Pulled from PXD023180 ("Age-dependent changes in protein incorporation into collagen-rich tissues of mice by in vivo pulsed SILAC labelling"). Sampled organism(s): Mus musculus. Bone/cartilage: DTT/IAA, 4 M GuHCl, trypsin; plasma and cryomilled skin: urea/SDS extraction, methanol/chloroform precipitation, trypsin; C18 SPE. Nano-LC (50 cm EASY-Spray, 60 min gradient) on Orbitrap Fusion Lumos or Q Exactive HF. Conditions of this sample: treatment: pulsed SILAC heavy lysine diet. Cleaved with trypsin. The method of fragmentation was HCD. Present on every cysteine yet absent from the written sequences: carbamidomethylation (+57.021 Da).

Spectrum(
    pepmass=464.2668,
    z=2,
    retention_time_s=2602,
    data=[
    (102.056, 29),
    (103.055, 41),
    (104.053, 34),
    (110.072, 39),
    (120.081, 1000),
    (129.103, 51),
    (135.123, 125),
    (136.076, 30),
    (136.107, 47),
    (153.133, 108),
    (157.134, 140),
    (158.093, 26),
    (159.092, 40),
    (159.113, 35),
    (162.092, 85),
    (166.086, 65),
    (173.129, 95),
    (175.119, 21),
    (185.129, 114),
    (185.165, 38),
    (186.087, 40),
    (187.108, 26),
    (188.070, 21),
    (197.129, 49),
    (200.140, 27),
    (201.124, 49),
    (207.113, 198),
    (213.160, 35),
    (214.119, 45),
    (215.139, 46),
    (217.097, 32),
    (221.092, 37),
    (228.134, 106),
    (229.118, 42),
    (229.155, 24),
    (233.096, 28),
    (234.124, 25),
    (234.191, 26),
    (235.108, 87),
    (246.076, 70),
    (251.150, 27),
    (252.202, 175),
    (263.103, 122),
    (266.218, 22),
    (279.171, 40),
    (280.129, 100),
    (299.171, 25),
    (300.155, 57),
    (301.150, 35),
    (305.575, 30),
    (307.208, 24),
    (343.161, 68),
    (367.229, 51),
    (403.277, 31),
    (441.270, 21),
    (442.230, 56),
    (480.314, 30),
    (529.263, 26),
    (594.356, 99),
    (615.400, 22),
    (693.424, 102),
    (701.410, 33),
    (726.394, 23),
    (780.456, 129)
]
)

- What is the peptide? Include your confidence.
  1. FSVNLDVK(+6.02) 99%

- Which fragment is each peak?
  imm F: 120.081
y(1)-H2O: 135.123
y(1)-NH3: 136.107
y(1): 153.133
int SV-CO: 159.113
int SV: 187.108
int NL-CO: 200.140
int LD-CO: 201.124
a(2): 207.113
int VN: 214.119
b(2)-H2O: 217.097
int NL: 228.134
int LD: 229.118
y(2)-H2O: 234.191
b(2): 235.108
y(2): 252.202
int SVN: 301.150
int NLD: 343.161
y(3): 367.229
int VNLD: 442.230
y(4): 480.314
y(5): 594.356
y(6): 693.424
y(7): 780.456

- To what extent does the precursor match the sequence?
  The error is +2.4 ppm relative to the theoretical m/z of 464.2657.

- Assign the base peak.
  m/z 120.081, ion imm F, the immonium ion of phenylalanine.

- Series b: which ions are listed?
  b2.